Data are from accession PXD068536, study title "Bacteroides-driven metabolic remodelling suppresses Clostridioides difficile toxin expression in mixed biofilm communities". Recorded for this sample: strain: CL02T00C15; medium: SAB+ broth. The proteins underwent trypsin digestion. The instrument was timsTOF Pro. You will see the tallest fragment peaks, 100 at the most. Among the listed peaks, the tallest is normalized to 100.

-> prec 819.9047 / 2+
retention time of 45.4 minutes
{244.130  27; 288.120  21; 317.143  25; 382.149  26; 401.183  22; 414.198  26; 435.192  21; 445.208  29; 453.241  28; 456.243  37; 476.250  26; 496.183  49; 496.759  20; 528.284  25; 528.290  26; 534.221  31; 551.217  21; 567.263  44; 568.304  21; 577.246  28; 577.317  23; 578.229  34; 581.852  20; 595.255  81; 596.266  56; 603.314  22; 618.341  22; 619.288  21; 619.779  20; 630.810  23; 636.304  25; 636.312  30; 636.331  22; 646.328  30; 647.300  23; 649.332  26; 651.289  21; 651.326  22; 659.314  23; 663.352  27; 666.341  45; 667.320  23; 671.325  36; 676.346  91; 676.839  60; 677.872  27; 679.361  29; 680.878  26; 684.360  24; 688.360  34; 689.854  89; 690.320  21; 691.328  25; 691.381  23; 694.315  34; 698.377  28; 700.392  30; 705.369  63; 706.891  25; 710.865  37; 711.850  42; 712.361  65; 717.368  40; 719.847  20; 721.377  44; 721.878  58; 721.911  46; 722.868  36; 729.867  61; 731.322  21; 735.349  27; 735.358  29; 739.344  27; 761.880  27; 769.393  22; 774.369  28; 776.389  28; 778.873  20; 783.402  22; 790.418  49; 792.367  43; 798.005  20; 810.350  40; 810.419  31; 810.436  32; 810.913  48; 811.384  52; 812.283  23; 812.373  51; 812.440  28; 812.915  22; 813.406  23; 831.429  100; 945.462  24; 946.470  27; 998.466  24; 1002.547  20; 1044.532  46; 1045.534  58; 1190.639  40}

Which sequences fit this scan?
* SMYNVVNPDMIVEK, fairly high

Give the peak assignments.
831.429  y7
945.462  y8
1044.532  y9
710.865  y12++
776.389  y13++
382.149  b3
496.183  b4
595.255  b5
694.315  b6
813.406  y7-H2O
577.246  b5-H2O
578.229  b5-NH3
567.263  a5
811.384  prec-NH3++
946.470  y8 13C
1045.534  y9 13C

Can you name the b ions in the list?
b3, b4, b5 and b6.

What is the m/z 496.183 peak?
For m/z 496.183, the assignment is b4: the first 4 residues (SMYN), charge 1+.

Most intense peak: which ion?
Identity of m/z 831.429: y7 - the last 7 residues (PDMIVEK), charge 1+.